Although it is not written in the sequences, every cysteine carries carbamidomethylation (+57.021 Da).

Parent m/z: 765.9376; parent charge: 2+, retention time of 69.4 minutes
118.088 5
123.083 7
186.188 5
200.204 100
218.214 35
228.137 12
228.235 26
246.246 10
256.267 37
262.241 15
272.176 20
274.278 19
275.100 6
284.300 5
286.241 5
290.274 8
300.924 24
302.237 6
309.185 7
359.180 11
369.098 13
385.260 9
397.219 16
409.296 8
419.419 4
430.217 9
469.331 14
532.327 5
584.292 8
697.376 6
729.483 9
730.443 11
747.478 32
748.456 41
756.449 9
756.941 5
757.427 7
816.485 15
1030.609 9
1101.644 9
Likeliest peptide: (carb)-AIMAATLGNLFIPR
Confidence: 0.85
Alternative assignments: none close
Mods: carbamylation on the N-terminus; Elemental formula: C69H115N19O18S; Theoretical neutral mass: 1529.8388 Da; Error: +14.2 ppm; Matched intensity: 21%; Bond coverage: 8 of 13; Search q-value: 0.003
Fragment annotation: b2 at 228.137 | y2 at 272.176 | b3 at 359.180 | y3 at 385.260 | b4 at 430.217 | y4 at 532.327 | b6-H2O at 584.292 | b7-H2O at 697.376 | prec-H2O²⁺ at 756.941 | prec-NH3²⁺ at 757.427 | y7 at 816.485 | y9 at 1030.609 | y10 at 1101.644

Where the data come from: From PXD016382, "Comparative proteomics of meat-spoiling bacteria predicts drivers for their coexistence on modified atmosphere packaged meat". Sample conditions: material: bacterial cells; medium: meat simulation medium; time: exponential growth phase. Digestion enzyme: trypsin. Fragmentation by HCD; spectra measured on Q Exactive HF-X.